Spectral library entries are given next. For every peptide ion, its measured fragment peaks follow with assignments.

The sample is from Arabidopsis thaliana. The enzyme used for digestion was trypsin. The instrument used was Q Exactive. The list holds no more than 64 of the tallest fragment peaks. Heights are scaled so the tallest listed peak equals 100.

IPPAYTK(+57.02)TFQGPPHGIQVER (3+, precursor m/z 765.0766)
m_z: 503.289 int: 2.9
m_z: 516.779 int: 4.7 ion: y9++
m_z: 545.295 int: 4.4 ion: y10++
m_z: 574.795 int: 1.5
m_z: 586.170 int: 1.8
m_z: 601.315 int: 1.5
m_z: 680.345 int: 1.4
m_z: 695.035 int: 19.9
m_z: 701.391 int: 5.8 ion: y6
m_z: 713.043 int: 2.2
m_z: 722.042 int: 4.0
m_z: 727.376 int: 100.0 ion: y19+++
m_z: 733.376 int: 5.7 ion: y13++
m_z: 825.942 int: 5.8 ion: y14++
m_z: 845.435 int: 1.9
m_z: 876.456 int: 7.8 ion: y15++
m_z: 935.507 int: 10.0 ion: y8
m_z: 957.991 int: 7.8 ion: y16++
m_z: 994.006 int: 6.5
m_z: 1024.526 int: 2.7
m_z: 1032.560 int: 10.1 ion: y9
m_z: 1033.544 int: 14.7 ion: y18-NH3++
m_z: 1042.044 int: 81.4 ion: y18++
m_z: 1051.510 int: 4.2
m_z: 1089.582 int: 20.3 ion: y10
m_z: 1217.651 int: 7.3 ion: y11
m_z: 1364.703 int: 8.0 ion: y12
m_z: 1465.754 int: 7.9 ion: y13
ID confidence: 90%